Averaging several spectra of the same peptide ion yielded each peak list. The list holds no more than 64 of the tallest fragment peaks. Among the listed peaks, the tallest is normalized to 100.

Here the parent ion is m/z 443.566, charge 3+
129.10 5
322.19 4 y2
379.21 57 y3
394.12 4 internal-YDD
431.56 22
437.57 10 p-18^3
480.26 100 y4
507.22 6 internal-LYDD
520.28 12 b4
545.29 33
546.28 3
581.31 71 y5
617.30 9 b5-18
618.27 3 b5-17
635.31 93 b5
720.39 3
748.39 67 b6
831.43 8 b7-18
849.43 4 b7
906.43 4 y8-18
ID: KLYDDLTTGFR
Estimated confidence: almost certain, 99%
Chemical formula: C60H93N15O19
Calculated monoisotopic mass: 1327.6772 Da
From protein: V-type proton ATPase catalytic subunit A (P49087)
Taxon: Zea mays

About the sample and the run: Sample species: Zea mays. The spectra were recorded with CID fragmentation.